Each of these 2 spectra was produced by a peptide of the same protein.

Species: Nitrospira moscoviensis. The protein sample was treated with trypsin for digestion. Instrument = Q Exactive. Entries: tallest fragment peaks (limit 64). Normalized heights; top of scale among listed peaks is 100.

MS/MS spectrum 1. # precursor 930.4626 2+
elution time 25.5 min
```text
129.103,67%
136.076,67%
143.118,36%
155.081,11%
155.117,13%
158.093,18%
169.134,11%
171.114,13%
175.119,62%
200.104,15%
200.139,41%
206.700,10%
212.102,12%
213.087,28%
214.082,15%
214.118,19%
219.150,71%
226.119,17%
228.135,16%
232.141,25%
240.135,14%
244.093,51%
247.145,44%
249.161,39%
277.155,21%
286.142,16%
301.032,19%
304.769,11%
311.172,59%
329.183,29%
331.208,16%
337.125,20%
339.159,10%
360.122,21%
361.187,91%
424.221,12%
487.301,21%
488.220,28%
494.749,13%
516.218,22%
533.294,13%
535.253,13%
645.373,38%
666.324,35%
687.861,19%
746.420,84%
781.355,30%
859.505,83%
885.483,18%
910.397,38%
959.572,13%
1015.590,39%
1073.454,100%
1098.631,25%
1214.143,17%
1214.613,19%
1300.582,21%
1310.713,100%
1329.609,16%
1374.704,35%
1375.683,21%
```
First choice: ADGIEPDM[+15.9949]GVITSAGVVGR
Assignment confidence: near certain, 99%
Other possibilities: -
Assigned peaks:
- y1-NH3, 158.093
- y1, 175.119
- int(AGV), 228.135
- y2, 232.141
- b3, 244.093
- int(DGI), 286.142
- y3, 331.208
- int(PDM[+15.9949]), 360.122
- y5, 487.301
- y7, 645.373
- y14^2, 687.861
- y8, 746.420
- y9, 859.505
- y11, 1015.590
- y12-CH4SO, 1098.631
- y14-CH4SO, 1310.713
- y14, 1374.704

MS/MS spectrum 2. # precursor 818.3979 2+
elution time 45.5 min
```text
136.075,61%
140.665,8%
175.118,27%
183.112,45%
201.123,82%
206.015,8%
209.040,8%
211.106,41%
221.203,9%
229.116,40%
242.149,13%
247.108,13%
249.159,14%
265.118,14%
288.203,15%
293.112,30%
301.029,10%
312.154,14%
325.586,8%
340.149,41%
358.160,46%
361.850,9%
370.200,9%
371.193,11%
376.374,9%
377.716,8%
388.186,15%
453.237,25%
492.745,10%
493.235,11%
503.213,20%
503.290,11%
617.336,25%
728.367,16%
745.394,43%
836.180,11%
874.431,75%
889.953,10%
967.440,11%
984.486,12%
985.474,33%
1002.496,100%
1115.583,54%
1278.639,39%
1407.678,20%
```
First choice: EVEYLQEQNSQLR
Assignment confidence: near certain, 99%
Other possibilities: -
Assigned peaks:
- immonium Y, 136.075
- y1, 175.118
- a2, 201.123
- b2-H2O, 211.106
- b2, 229.116
- int(LQ), 242.149
- int(EY-CO), 265.118
- y2, 288.203
- int(EY), 293.112
- b3-H2O, 340.149
- b3, 358.160
- int(LQE), 371.193
- y8-H2O^2, 492.745
- y8-NH3^2, 493.235
- b4-H2O, 503.213
- y4, 503.290
- y5, 617.336
- y6-NH3, 728.367
- y6, 745.394
- y7, 874.431
- y8-H2O, 984.486
- y8-NH3, 985.474
- y8, 1002.496
- y9, 1115.583
- y10, 1278.639
- y11, 1407.678

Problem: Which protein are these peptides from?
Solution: Cell shape-determining protein MreC (NITMOv2_0869, A0A0K2G8W5).

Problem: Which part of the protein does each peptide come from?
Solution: EVEYLQEQNSQLR (86-98), ADGIEPDMGVITSAGVVGR (145-163).

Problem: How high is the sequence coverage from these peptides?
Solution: Sequence coverage: 32/292 residues, 11%.